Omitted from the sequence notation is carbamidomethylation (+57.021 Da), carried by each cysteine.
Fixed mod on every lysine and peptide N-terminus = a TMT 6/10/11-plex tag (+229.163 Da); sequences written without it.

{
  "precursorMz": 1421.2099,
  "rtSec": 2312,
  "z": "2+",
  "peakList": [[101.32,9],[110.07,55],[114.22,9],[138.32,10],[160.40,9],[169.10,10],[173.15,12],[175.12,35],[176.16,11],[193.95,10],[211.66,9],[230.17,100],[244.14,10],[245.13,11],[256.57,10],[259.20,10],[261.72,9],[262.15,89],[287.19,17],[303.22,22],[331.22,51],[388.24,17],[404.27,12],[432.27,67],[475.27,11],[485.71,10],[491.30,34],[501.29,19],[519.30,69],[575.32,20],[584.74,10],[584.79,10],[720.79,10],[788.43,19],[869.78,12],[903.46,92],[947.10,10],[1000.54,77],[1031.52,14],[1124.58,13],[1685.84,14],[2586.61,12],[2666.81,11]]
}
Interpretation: TTSPATDAGHVQETSEPSLQALESR, probable, 90%
PTMs: only the fixed ones; Formula: C115[13C]4H194N33[15N]O46; Calculated monoisotopic mass: 2840.3991 Da; Mass error: +2.2 ppm; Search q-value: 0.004; Taxon: Mus musculus; Order not shown by the fragments: P4-T6, A8-G9, H10-E16, P17-Q20, A21-E23
Ion assignments: 230.17 = tag ion, 903.46 = b7, 262.15 = y2, 1000.54 = y9, 519.30 = b3, 432.27 = b2, 110.07 = imm. H, 331.22 = b1, 175.12 = y1, 491.30 = a3, 303.22 = a1, 575.32 = y5, 788.43 = b6, 501.29 = b3-H2O, 1031.52 = b9, 404.27 = a2, 245.13 = y2-NH3, 244.14 = y2-H2O, 169.10 = int(PA)

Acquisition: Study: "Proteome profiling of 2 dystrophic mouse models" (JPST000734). The material is from Mus musculus. The sample: strain: C57BL/6 background; material: tibialis anterior muscle; health: mixed: healthy and Duchenne muscular dystrophy models; multiplexed genotypes: wild type, mdx, mdx52 (3 mice each); fraction: IEF fraction 39. Peptides were produced with trypsin as the protease. Spectra were recorded on Q Exactive using HCD fragmentation.